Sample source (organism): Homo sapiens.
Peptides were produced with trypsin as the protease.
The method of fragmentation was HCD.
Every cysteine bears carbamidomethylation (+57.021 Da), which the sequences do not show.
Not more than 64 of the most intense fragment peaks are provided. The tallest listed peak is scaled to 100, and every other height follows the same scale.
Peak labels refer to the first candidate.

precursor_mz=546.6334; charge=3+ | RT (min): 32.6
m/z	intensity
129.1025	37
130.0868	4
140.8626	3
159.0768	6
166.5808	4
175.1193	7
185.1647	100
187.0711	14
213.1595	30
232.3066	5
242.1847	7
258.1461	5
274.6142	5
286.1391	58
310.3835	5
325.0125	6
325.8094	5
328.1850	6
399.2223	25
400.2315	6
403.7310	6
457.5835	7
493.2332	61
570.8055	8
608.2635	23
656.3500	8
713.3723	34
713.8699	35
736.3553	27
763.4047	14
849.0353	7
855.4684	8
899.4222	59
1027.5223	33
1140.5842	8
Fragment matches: 175.1193 is y(1); 493.2332 is y(5); 608.2635 is y(6); 736.3553 is y(7); 899.4222 is y(8); 1027.5223 is y(9); 1140.5842 is y(10); 570.8055 is y(10)(2+); 713.3723 is y(13)(2+); 213.1595 is b(2); 328.1850 is b(3); 399.2223 is b(4); 185.1647 is a(2); 159.0768 is int. DA-CO; 187.0711 is int. DA; 242.1847 is int. IK; 286.1391 is int. VDA; 713.8699 is y(13)(2+) isotope
Assignment: IVDAVIKYKDSSSGR
Estimated probability: 0.99
Modified residues: none
Error: -0.0 ppm
Intensity explained: 80%
Backbone bonds with an ion: 10 of 14
From protein: SWI/SNF-related matrix-associated actin-dependent regulator of chromatin subfamily A member 4 (SMARCA4, P51532)
Position in protein: 1465-1479
Protein's organism: Homo sapiens
Observed mass: 1636.878 Da
Stretches of unproven order: I1-V2, S11-G14